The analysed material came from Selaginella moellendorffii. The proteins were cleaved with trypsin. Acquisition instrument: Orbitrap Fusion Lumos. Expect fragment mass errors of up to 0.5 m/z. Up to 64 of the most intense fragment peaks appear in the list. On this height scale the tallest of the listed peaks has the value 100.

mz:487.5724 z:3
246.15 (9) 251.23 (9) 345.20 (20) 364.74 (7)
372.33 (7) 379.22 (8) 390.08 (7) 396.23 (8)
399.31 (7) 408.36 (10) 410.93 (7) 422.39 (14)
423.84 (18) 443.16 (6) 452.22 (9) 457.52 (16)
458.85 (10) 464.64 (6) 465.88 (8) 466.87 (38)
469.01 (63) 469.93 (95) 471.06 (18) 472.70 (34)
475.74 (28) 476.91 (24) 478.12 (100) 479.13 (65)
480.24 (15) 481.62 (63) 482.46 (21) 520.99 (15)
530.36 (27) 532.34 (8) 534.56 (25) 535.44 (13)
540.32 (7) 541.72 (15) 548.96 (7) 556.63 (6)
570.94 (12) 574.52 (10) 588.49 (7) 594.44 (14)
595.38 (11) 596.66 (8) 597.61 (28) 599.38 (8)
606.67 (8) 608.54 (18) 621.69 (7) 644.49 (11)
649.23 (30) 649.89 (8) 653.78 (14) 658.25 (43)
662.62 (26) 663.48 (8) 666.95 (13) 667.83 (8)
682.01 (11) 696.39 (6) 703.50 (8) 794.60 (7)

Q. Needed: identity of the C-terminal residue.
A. Lysine, written K.

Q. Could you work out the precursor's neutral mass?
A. 1459.695 Da, obtained as 3 × (m/z − 1.00728).

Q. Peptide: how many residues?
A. Residues: 12.

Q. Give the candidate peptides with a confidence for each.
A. HLEHGNQDHFVK (99%)

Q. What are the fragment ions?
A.
246.15	y2
530.36	y4
472.70	y8^2
662.62	y11^2
251.23	b2
608.54	b10^2
658.25	b11^2
481.62	p-18^3

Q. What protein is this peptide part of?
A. Dienelactone hydrolase domain-containing protein (SELMODRAFT_179981, D8SIF5), residues 186 to 197; the same sequence is also encoded elsewhere (other genes: 1).